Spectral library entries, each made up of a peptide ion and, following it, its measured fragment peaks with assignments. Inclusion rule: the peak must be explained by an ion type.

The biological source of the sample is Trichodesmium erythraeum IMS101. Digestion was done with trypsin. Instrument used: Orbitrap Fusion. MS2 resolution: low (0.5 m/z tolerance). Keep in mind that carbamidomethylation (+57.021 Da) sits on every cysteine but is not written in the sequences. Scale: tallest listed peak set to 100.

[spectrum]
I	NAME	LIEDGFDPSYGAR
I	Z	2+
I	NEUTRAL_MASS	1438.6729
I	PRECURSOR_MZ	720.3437
m/z	relative abundance [%]	Annotation
175.08	3	y1+
199.13	36	a2+
227.16	12	b2+
303.17	3	y3+
449.14	2	y4-NH3+
466.22	2	y4+
553.27	3	y5+
632.26	3	y6-H2O+
633.25	5	y6-NH3+
634.27	2	y6-NH3+ isotope
650.29	100	y6+
765.30	9	y7+
766.28	3	y7+ isotope
912.37	4	y8+
969.38	14	y9+
970.34	6	y9+ isotope
1084.41	14	y10+
1085.40	8	y10+ isotope
1195.44	5	y11-H2O+
1213.43	17	y11+
1214.42	10	y11+ isotope
Certainty: 0.99

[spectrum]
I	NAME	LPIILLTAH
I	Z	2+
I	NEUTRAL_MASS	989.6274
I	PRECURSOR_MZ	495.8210
m/z	relative abundance [%]	Annotation
156.01	89	y1+
183.11	100	a2+
211.09	68	b2+
227.11	68	y2+
324.18	36	b3+
328.11	49	y3+
409.27	17	a4+
423.22	21	y4-H2O+
437.27	20	b4+
439.23	20	y8++
441.22	53	y4+
442.13	12	y4+ isotope
550.25	12	b5+
554.28	50	y5+
555.23	18	y5+ isotope
667.38	53	y6+
780.47	27	y7+
Certainty: 0.99